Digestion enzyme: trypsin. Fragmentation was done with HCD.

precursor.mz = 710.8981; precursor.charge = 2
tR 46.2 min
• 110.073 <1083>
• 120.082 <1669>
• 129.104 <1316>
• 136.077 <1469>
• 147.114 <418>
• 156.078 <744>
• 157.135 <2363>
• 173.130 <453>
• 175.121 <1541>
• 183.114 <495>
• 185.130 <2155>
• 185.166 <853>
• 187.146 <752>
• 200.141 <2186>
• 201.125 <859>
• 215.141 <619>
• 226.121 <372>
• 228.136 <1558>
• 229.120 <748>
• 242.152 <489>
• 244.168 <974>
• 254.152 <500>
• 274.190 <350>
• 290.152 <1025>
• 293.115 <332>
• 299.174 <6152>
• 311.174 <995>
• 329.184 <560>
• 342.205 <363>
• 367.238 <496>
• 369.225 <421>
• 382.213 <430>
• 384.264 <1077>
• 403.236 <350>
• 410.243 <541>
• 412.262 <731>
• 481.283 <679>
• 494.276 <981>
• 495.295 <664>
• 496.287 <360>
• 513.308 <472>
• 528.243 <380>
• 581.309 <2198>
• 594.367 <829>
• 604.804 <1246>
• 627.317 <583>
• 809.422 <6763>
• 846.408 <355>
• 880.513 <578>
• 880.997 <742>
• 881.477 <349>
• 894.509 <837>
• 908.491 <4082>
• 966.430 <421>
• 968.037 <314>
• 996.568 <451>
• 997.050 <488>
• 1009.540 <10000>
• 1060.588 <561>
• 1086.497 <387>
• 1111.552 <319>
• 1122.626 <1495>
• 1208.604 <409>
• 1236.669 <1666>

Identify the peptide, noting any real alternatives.
1. AINITVVESGYVR (prob. 99%)

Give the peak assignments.
136.08  Y immonium
157.14  a2
173.13  TV-CO internal
175.12  y1
183.11  TV-H2O internal
185.13  b2
187.15  IT-CO internal
200.14  IN-CO internal
201.13  TV internal
215.14  IT internal
228.14  IN internal
229.12  VE internal
274.19  y2
299.17  b3
311.17  NIT-H2O internal
329.18  NIT internal
384.26  a4
412.26  b4
494.28  y4
495.30  b5-H2O
513.31  b5
581.31  y5
594.37  b6-H2O
809.42  y7
908.49  y8
1009.54  y9
1122.63  y10
1236.67  y11

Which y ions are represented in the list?
y1, y2, y4, y5, y7, y8, y9, y10 and y11.

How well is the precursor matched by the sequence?
The expected m/z is 710.8934, making the error +6.7 ppm.

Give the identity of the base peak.
It is y9 at m/z 1009.540: the last 9 residues (TVVESGYVR), charge 1+.

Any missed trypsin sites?
Count: 0.